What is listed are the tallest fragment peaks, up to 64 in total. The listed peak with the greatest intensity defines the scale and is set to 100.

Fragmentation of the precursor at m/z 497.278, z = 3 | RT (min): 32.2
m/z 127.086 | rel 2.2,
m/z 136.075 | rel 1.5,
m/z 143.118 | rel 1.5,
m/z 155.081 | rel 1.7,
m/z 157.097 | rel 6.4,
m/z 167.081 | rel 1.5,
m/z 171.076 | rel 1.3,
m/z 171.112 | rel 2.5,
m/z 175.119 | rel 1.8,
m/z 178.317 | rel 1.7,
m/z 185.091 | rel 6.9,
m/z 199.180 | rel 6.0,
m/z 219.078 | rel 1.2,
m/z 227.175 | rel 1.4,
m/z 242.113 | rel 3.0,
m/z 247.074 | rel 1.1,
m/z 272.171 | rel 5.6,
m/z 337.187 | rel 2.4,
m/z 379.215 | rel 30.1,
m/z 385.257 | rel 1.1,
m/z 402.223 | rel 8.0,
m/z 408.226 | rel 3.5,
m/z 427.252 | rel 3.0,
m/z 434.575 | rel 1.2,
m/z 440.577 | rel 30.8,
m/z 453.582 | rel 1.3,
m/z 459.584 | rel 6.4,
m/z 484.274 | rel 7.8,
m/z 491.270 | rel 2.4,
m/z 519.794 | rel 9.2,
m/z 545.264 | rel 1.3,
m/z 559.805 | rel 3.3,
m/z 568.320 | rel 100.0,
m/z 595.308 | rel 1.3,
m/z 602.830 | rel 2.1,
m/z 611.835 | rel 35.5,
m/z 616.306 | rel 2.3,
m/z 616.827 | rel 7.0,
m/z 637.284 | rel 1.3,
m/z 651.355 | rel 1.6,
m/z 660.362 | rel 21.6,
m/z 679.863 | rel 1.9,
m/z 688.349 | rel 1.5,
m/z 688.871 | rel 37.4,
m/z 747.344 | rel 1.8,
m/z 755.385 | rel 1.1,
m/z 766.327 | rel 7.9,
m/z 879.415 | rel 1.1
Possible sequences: {"LGPSPANGPSARPLR": "high"}
Modifications: none
Chemical formula: C64H108N22O19
Calculated mass: 1488.8161 Da
Backbone bonds with an ion: 9 of 14
Observed mass: 1488.812 Da
Matched peaks: 568.32 y11²⁺; 688.87 y14²⁺; 611.84 y12²⁺; 440.58 y13³⁺; 660.36 y13²⁺; 519.79 y10²⁺; 484.27 y9²⁺; 185.09 int. PS; 157.10 int. PS-CO; 459.58 y14³⁺; 408.23 y12³⁺; 559.81 y11-NH3²⁺; 427.25 y8²⁺; 242.11 int. GPS; 171.11 b2; 337.19 b4-H2O; 491.27 precursor-H2O³⁺; 127.09 int. GP-CO; 602.83 y12-H2O²⁺; 679.86 y14-H2O²⁺; 175.12 y1; 155.08 int. GP; 651.36 y13-H2O²⁺; 143.12 a2; 167.08 int. PS-H2O; 385.26 y3

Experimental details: Species in the dataset: Yarrowia lipolytica and Rhodotorula toruloides. Conditions of this sample: strain: IFO0880; material: cells; method: label-free data-dependent acquisition, Orbitrap Fusion Lumos. Digestion was done with trypsin. Fragmentation type: HCD.